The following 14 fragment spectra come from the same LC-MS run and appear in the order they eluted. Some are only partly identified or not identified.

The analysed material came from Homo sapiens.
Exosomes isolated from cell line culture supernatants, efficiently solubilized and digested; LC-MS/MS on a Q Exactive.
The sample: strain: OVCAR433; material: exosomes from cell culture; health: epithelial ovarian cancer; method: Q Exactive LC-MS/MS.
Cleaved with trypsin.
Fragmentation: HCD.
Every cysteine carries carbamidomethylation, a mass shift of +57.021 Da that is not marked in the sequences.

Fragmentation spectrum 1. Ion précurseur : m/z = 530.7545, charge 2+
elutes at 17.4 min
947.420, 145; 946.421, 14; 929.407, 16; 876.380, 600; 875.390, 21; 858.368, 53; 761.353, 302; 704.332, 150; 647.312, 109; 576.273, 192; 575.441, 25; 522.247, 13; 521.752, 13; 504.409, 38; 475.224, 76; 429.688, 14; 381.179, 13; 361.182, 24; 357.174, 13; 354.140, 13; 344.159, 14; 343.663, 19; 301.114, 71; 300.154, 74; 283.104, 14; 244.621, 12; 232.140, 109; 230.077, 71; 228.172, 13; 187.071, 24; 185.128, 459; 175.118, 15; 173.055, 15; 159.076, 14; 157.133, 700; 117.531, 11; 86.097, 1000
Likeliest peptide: LADGGATNQ[Deamidated]GR 98%
Error: -0.1 ppm
Bonds covered: 10 of 10
Protein match: Galectin-3-binding protein (LGALS3BP, Q08380)
Order not fixed by the main ion series: none
What each peak is:
175.118 → y1
232.140 → y2
361.182 → y3
475.224 → y4
576.273 → y5
647.312 → y6
704.332 → y7
761.353 → y8
381.179 → y8²⁺
876.380 → y9
947.420 → y10
185.128 → b2
300.154 → b3
357.174 → b4
344.159 → y3-NH3
343.663 → y7-H2O²⁺
858.368 → y9-H2O
429.688 → y9-H2O²⁺
929.407 → y10-H2O
157.133 → a2
521.752 → p-H2O²⁺
159.076 → int(AD-CO)
173.055 → int(DG)
187.071 → int(AD)
230.077 → int(DGG)
301.114 → int(NQ[Deamidated]G)
86.097 → Imm-L/I

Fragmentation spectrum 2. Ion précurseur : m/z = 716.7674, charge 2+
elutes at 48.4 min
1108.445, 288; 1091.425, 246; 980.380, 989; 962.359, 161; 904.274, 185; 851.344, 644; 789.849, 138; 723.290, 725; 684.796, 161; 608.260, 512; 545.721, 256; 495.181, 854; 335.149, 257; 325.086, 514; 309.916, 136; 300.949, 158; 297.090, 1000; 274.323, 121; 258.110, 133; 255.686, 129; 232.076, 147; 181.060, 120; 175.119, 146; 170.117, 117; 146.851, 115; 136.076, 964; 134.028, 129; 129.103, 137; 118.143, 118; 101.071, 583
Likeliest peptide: YCQ[Deamidated]EQDLCCR 65%; YCQEQDLCCR as its M+1 isotope 35%
A deamidated peptide is hard to tell from a heavier isotope of the unmodified one.
Protein match: Tubulointerstitial nephritis antigen-like (TINAGL1, Q9GZM7)
What each peak is under the best match:
175.119 → y1
335.149 → y2
495.181 → y3
608.260 → y4
723.290 → y5
851.344 → y6
980.380 → y7
1091.425 → y8-H2O
258.110 → int(EQ)
101.071 → Imm-Q
136.076 → Imm-Y

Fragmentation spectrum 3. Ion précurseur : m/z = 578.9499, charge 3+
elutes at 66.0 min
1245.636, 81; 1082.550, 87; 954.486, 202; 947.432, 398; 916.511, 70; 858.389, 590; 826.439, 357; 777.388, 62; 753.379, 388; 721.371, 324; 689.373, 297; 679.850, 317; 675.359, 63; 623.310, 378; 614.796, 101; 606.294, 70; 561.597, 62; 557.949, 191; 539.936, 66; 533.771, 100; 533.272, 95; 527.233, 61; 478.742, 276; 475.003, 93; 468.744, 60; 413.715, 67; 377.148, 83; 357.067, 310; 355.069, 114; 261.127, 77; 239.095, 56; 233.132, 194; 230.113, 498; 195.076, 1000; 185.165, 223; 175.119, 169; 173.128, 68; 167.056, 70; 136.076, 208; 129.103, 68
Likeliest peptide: TQM[Oxidation]IYQQHQSWLR 99%
Error: -1.7 ppm
Bonds covered: 8 of 12
Protein match: Tissue-type plasminogen activator (PLAT, P00750)
Order not fixed by the main ion series: T1-Q2, Q9-L12
What each peak is:
175.119 → y1
689.373 → y5
826.439 → y6
413.715 → y6²⁺
954.486 → y7
1082.550 → y8
623.310 → y9²⁺
679.850 → y10²⁺
230.113 → b2
377.148 → b3
468.744 → y7-H2O²⁺
614.796 → y9-NH3²⁺
233.132 → int(M[Oxidation]I-CO)
261.127 → int(M[Oxidation]I)
533.272 → int(IYQQ)
136.076 → Imm-Y

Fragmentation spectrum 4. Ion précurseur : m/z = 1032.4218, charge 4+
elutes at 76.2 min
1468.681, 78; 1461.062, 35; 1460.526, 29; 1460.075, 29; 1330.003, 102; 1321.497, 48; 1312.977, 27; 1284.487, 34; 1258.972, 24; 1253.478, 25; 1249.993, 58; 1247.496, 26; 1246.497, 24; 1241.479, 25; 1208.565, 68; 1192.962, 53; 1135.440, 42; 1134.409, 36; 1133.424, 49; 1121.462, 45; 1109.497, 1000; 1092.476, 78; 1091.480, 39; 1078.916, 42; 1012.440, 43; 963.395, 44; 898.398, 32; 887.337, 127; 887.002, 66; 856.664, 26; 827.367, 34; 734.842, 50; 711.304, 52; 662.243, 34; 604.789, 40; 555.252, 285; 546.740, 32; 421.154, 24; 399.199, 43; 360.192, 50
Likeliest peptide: IGDTCDNNQDIDEDGHQNN[Deamidated]LDNCPYVPNANQADHDK 20%; IGDTCDNNQDIDEDGHQN[Deamidated]NLDNCPYVPNANQADHDK 20%; IGDTCDNNQDIDEDGHQ[Deamidated]NNLDNCPYVPNANQADHDK 15%; IGDTCDNN[Deamidated]QDIDEDGHQNNLDNCPYVPNANQADHDK 10%
The doubt is over which residue is modified.
What each peak is under the best match:
399.199 → y3
827.367 → y7
898.398 → y8
1012.440 → y9
1109.497 → y10
555.252 → y10²⁺
1208.565 → y11
604.789 → y11²⁺
1468.681 → y13
734.842 → y13²⁺
1247.496 → y32³⁺
662.243 → b6
1133.424 → b10
1246.497 → b11
1078.916 → b19²⁺
1135.440 → b20²⁺
1192.962 → b21²⁺
1249.993 → b22²⁺
1330.003 → b23²⁺
1460.075 → b25²⁺
1091.480 → y10-H2O
1092.476 → y10-NH3
546.740 → y10-NH3²⁺
1241.479 → b22-NH3²⁺
1321.497 → b23-NH3²⁺
360.192 → int(PYV)
421.154 → int(CPY)

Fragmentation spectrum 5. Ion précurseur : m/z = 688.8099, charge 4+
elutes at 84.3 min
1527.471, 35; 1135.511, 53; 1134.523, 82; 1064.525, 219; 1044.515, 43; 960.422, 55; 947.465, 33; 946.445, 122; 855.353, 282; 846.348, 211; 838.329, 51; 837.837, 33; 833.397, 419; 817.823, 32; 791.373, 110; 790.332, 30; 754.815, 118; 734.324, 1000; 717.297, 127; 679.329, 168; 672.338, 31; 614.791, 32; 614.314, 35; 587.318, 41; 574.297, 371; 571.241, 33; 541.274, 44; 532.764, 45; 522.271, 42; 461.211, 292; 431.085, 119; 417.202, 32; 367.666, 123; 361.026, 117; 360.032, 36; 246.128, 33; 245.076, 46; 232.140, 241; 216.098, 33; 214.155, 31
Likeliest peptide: SGGPQANLHDACQGDSGGPLVCLNDGR 90%
Error: +0.6 ppm
Bonds covered: 7 of 26
Protein match: Tissue-type plasminogen activator (PLAT, P00750)
Order not fixed by the main ion series: S1-D15, S16-G18, P19-L20, N24-D25, G26-R27
What each peak is:
232.140 → y2
461.211 → y4
574.297 → y5
734.324 → y6
367.666 → y6²⁺
833.397 → y7
417.202 → y7²⁺
522.271 → y9²⁺
754.815 → b15²⁺
855.353 → b18²⁺
960.422 → b20²⁺
717.297 → y6-NH3
846.348 → b18-H2O²⁺

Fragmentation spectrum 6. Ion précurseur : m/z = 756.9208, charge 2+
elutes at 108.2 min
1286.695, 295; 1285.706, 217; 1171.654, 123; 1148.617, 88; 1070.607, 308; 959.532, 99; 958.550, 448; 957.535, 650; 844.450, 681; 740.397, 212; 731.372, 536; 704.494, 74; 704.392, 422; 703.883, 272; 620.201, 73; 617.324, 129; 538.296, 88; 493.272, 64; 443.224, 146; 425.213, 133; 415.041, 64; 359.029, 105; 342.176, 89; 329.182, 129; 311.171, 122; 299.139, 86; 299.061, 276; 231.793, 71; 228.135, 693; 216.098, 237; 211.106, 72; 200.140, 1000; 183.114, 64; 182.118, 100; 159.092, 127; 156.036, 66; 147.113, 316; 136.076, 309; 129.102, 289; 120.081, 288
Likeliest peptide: NLNTLLLNNN[Deamidated]QIK 40%; NLNTLLLNN[Deamidated]NQIK 30%; NLNTLLLNNNQ[Deamidated]IK 25%
The doubt is over which residue is modified.
Protein match: Peroxidasin homolog (PXDN, Q92626)
What each peak is under the best match:
147.113 → y1
617.324 → y5
731.372 → y6
844.450 → y7
957.535 → y8
1070.607 → y9
1171.654 → y10
1285.706 → y11
228.135 → b2
342.176 → b3
443.224 → b4
129.102 → y1-H2O
211.106 → b2-NH3
425.213 → b4-H2O
538.296 → b5-H2O
200.140 → a2
216.098 → int(NT)
311.171 → int(LNT-H2O)
329.182 → int(LNT)

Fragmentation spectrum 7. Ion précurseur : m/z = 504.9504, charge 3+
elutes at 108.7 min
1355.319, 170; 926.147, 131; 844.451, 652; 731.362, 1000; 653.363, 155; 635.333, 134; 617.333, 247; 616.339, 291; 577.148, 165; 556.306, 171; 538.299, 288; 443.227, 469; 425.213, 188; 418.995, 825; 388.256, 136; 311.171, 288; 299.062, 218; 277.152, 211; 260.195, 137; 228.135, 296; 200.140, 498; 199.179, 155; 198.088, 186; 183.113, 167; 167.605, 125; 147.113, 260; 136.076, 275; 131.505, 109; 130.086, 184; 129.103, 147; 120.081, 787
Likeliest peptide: NLNTLLLN[Deamidated]NNQIK 70%; NLNTLLLNNN[Deamidated]QIK 15%; NLNTLLLNN[Deamidated]NQIK 10%
The doubt is over which residue is modified.
Protein match: Peroxidasin homolog (PXDN, Q92626)
What each peak is under the best match:
147.113 → y1
260.195 → y2
388.256 → y3
616.339 → y5
731.362 → y6
844.451 → y7
228.135 → b2
443.227 → b4
556.306 → b5
129.103 → y1-H2O
130.086 → y1-NH3
425.213 → b4-H2O
538.299 → b5-H2O
200.140 → a2

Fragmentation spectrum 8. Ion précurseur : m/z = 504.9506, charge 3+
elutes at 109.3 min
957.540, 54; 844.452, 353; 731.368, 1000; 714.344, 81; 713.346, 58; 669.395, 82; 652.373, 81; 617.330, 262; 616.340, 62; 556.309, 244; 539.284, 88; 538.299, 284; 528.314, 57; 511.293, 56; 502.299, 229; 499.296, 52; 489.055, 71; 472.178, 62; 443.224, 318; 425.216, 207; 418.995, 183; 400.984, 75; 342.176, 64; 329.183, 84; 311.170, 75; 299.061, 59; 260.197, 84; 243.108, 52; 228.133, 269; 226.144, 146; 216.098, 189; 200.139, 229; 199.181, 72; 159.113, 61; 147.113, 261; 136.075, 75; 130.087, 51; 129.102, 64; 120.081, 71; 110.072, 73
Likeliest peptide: NLNTLLLNN[Deamidated]NQIK 55%; NLNTLLLN[Deamidated]NNQIK 40%
The doubt is over which residue is modified.
Protein match: Peroxidasin homolog (PXDN, Q92626)
What each peak is under the best match:
147.113 → y1
260.197 → y2
502.299 → y4
617.330 → y5
731.368 → y6
844.452 → y7
957.540 → y8
228.133 → b2
342.176 → b3
443.224 → b4
556.309 → b5
669.395 → b6
129.102 → y1-H2O
130.087 → y1-NH3
714.344 → y6-NH3
425.216 → b4-H2O
538.299 → b5-H2O
539.284 → b5-NH3
652.373 → b6-NH3
200.139 → a2
528.314 → a5
216.098 → int(NT)
243.108 → int(NQ)
311.170 → int(LNT-H2O)
329.183 → int(LNT)
472.178 → int(NN[Deamidated]NQ)

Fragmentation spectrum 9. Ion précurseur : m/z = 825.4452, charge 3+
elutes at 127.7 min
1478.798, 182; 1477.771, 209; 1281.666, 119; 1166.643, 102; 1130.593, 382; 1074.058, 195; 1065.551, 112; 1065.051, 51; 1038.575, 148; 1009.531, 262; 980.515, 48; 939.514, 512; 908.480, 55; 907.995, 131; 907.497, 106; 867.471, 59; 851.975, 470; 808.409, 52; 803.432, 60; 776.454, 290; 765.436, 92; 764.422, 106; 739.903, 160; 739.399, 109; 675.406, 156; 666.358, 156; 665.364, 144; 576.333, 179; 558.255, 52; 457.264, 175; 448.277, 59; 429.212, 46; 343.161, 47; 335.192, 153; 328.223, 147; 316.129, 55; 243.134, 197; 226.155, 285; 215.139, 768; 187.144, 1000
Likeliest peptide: TILEWEPKPVN[Deamidated]QVYTVQISTK 90%; TILEWEPKPVNQ[Deamidated]VYTVQISTK 5%
The doubt is over which residue is modified.
Error: +1.3 ppm
Bonds covered: 15 of 20
Protein match: Tissue factor (F3, P13726)
Order not fixed by the main ion series: T1-I2, W5-E6, P9-V10, S19-K21
What each peak is under the best match:
335.192 → y3
448.277 → y4
576.333 → y5
675.406 → y6
776.454 → y7
939.514 → y8
1038.575 → y9
1166.643 → y10
1281.666 → y11
1477.771 → y13
739.399 → y13²⁺
803.432 → y14²⁺
851.975 → y15²⁺
1009.531 → y17²⁺
1074.058 → y18²⁺
1130.593 → y19²⁺
215.139 → b2
328.223 → b3
457.264 → b4
907.497 → y16-H2O²⁺
1065.051 → y18-H2O²⁺
1065.551 → y18-NH3²⁺
980.515 → b8-NH3
187.144 → a2
226.155 → int(PK)
243.134 → int(LE)
316.129 → int(EW)
343.161 → int(VN[Deamidated]Q)
429.212 → int(LEW)
558.255 → int(LEWE)
665.364 → int(PKPVN[Deamidated]Q)
739.903 → y13²⁺ isotope
907.995 → y16-H2O²⁺ isotope

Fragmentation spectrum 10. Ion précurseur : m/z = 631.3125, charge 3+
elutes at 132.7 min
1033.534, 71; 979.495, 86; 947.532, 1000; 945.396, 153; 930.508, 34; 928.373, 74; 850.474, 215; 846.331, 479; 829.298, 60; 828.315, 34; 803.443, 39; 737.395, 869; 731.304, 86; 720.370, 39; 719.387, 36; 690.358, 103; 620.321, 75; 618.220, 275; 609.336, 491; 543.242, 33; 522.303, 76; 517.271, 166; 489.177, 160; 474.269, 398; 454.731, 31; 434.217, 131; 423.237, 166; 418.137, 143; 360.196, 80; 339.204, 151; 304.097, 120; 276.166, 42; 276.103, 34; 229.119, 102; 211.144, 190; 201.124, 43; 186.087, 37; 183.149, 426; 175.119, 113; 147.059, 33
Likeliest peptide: [Carbamyl]-MENAELDVPIQSVFTR 99%
Error: +0.6 ppm
Bonds covered: 14 of 15
Protein match: Thrombospondin-1 (THBS1, P07996)
Order not fixed by the main ion series: M1-E2
What each peak is:
175.119 → y1
276.166 → y2
423.237 → y3
522.303 → y4
609.336 → y5
737.395 → y6
850.474 → y7
947.532 → y8
474.269 → y8²⁺
304.097 → b2
418.137 → b3
489.177 → b4
618.220 → b5
731.304 → b6
846.331 → b7
945.396 → b8
719.387 → y6-H2O
720.370 → y6-NH3
360.196 → y6-H2O²⁺
930.508 → y8-NH3
828.315 → b7-H2O
829.298 → b7-NH3
928.373 → b8-NH3
147.059 → a1
276.103 → a2
183.149 → int(PI-CO)
186.087 → int(NA)
201.124 → int(LD-CO)
211.144 → int(PI)
229.119 → int(LD)
339.204 → int(PIQ)

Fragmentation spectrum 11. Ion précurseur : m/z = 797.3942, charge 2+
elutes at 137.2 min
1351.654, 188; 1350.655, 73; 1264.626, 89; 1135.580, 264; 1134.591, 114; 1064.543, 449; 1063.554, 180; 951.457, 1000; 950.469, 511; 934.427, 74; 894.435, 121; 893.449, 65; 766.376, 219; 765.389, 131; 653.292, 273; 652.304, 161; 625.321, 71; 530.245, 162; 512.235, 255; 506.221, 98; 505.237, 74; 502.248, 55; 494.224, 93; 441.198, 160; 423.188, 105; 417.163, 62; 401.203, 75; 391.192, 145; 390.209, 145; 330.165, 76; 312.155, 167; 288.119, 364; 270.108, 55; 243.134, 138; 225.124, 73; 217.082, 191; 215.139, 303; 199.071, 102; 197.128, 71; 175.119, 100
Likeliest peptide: ELSEALGQIFDSQ[Deamidated]R 75%; ELSEALGQ[Deamidated]IFDSQR 25%
The doubt is over which residue is modified.
Protein match: Galectin-3-binding protein (LGALS3BP, Q08380)
What each peak is under the best match:
175.119 → y1
391.192 → y3
506.221 → y4
653.292 → y5
766.376 → y6
894.435 → y7
951.457 → y8
1064.543 → y9
1135.580 → y10
1264.626 → y11
1351.654 → y12
243.134 → b2
330.165 → b3
530.245 → b5
934.427 → y8-NH3
225.124 → b2-H2O
312.155 → b3-H2O
441.198 → b4-H2O
512.235 → b5-H2O
625.321 → b6-H2O
215.139 → a2
199.071 → int(SE-H2O)
217.082 → int(SE)
270.108 → int(SEA-H2O)
288.119 → int(SEA)
401.203 → int(LSEA)

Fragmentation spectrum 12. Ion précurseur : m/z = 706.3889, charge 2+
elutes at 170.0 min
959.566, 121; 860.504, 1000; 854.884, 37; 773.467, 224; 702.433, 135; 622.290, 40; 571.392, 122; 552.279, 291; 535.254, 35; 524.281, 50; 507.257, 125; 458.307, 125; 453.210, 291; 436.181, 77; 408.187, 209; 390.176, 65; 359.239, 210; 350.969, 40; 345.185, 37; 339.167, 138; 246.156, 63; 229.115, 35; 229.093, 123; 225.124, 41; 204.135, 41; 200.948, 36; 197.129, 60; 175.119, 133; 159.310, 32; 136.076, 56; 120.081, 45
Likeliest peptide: [Gln->pyro-Glu]-QINNVSAMLVLAR 99%
Error: -1.5 ppm
Bonds covered: 11 of 12
Protein match: EGF-containing fibulin-like extracellular matrix protein 2 (EFEMP2, O95967)
Order not fixed by the main ion series: Q1-I2
What each peak is:
175.119 → y1
246.156 → y2
359.239 → y3
458.307 → y4
571.392 → y5
702.433 → y6
773.467 → y7
860.504 → y8
959.566 → y9
225.124 → b2
339.167 → b3
453.210 → b4
552.279 → b5
436.181 → b4-NH3
535.254 → b5-NH3
622.290 → b6-NH3
197.129 → a2
524.281 → a5
229.093 → int(NN)

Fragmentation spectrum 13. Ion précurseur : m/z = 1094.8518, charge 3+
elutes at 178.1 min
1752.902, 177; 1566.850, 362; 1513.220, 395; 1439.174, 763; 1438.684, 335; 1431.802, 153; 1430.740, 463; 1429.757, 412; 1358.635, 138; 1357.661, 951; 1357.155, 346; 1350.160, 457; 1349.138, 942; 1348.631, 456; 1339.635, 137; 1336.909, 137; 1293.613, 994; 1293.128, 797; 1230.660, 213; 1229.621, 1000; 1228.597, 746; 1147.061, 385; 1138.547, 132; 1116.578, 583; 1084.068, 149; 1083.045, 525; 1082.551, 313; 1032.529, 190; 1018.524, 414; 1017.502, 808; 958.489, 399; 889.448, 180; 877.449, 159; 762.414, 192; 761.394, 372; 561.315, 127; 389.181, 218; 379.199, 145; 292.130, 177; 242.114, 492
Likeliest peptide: GTTFYQEYETFYGEHSLLVQQAESWIR 99%
Error: +0.9 ppm
Bonds covered: 15 of 26
Protein match: Mucin-4 (MUC4, Q99102)
Order not fixed by the main ion series: G1-F4, T10-F11, G13-E14, S16-L18, A22-E23, S24-R27
What each peak is:
561.315 → y4
761.394 → y6
889.448 → y7
1017.502 → y8
1116.578 → y9
1429.757 → y12
1566.850 → y13
1752.902 → y15
958.489 → y16²⁺
1082.551 → y18²⁺
1147.061 → y19²⁺
1228.597 → y20²⁺
1293.128 → y21²⁺
1357.155 → y22²⁺
1438.684 → y23²⁺
1138.547 → y19-NH3²⁺
1348.631 → y22-NH3²⁺
242.114 → b3-H2O
389.181 → b4-H2O
292.130 → int(YQ)
1083.045 → y18²⁺ isotope
1349.138 → y22-NH3²⁺ isotope
1357.661 → y22²⁺ isotope
1439.174 → y23²⁺ isotope

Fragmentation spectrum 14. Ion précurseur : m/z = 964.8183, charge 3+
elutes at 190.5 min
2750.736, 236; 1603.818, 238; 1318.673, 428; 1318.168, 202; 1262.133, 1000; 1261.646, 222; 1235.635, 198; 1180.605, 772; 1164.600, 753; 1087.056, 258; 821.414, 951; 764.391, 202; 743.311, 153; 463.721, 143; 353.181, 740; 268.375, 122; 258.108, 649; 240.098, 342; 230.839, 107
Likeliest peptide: EQLYWELSQLTHSITELGPYTLDR 65%; Q[Deamidated]QLYWELSQLTHSITELGPYTLDR 20%
What each peak is under the best match:
764.391 → y6
821.414 → y7
1164.600 → y10
1087.056 → y19²⁺
1261.646 → y21²⁺
1318.168 → y22²⁺
258.108 → b2
240.098 → b2-H2O
353.181 → b3-H2O
1318.673 → y22²⁺ isotope